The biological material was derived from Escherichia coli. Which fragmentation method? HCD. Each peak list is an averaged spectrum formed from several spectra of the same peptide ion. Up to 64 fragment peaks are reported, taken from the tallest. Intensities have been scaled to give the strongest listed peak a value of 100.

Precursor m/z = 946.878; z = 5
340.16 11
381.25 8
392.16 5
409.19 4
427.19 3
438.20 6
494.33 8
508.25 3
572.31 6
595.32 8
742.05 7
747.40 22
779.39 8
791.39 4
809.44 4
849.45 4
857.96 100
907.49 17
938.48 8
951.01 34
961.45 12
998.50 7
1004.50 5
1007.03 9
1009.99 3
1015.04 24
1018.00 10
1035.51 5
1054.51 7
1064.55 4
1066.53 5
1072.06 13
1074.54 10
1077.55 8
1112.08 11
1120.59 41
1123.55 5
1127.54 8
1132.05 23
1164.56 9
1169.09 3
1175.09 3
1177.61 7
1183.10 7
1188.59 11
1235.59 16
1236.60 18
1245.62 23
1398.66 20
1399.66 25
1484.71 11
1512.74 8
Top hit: GVSFEIEHVEKDNPPQDLIDLN[Deamidated]PNQSVPTLVDRELTLWESR - 0.85 / GVSFEIEHVEKDNPPQDLIDLNPN[Deamidated]QSVPTLVDRELTLWESR - 0.05
Intensity explained: 63%; Protein: Stringent starvation protein A (sspA, P0ACA3); Location: 33-73; Protein's organism: Escherichia coli; Residues the ladder does not order: G1-V9, K11-N13, P14-D17, T29-D32, R33-R41
Peak labels, assuming the first: 340.16 [internal PNQ], 427.19 [internal PNQS], 438.20 [internal PPQD], 572.31 [y14³⁺], 595.32 [y9²⁺], 747.40 [y19³⁺], 809.44 [y13²⁺], 849.45 [y14-NH3²⁺], 857.96 [y14²⁺], 907.49 [y15²⁺], 951.01 [y16²⁺], 961.45 [b17²⁺], 998.50 [b9], 1015.04 [y17²⁺], 1018.00 [b18²⁺], 1072.06 [y18²⁺], 1074.54 [b19²⁺], 1112.08 [y19-NH3²⁺], 1120.59 [y19²⁺], 1123.55 [b20-NH3²⁺], 1127.54 [b10], 1132.05 [b20²⁺], 1169.09 [y20-H2O²⁺], 1188.59 [b21²⁺], 1484.71 [b13]